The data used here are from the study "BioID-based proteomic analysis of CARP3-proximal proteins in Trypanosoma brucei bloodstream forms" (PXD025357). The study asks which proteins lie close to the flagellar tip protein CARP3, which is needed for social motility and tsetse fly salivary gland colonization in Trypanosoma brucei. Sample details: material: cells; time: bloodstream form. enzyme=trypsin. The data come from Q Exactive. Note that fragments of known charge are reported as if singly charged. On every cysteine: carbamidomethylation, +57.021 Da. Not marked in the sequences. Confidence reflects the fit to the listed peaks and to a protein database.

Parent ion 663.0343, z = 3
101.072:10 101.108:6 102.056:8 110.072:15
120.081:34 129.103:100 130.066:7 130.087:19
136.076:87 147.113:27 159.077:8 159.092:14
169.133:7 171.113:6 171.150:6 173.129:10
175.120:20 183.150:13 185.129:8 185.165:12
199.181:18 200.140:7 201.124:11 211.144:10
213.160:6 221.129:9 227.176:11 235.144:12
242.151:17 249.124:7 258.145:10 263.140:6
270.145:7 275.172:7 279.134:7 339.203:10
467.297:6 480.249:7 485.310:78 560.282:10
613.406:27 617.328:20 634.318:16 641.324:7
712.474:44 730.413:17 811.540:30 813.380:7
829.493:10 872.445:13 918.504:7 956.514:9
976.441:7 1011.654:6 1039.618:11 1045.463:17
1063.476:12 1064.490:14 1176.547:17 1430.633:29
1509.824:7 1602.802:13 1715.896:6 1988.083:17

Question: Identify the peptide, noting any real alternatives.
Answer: {"KTFTYN(+0.98)GYSLVVKPLQK": "95%"}

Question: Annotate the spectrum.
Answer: 147.113 y1 +K; 275.172 y2 +Q; 485.310 y4 +PL; 613.406 y5 +K; 712.474 y6 +V; 811.540 y7 +V; 1011.654 y9 +SL; 1509.824 y13; 641.324 b5; 813.380 b7 +N(+0.98)G; 976.441 b8 +Y; 1063.476 b9 +S; 1176.547 b10 +L; 129.103 y1-H2O; 130.087 y1-NH3; 258.145 y2-NH3; 467.297 y4-H2O; 1045.463 b9-H2O; 101.108 a1; 173.129 int. SL-CO; 183.150 int. PL-CO; 185.165 int. LV-CO; 201.124 int. SL; 211.144 int. PL; 213.160 int. LV; 221.129 int. TF-CO; 242.151 int. LQ; 249.124 int. TF; 339.203 int. PLQ; 101.072 immonium Q; 120.081 immonium F; 136.076 immonium Y

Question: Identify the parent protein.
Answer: Present in the outer mitochondrial membrane proteome 10 (Tb11.01.4740, Q382L8), residues 359 to 375.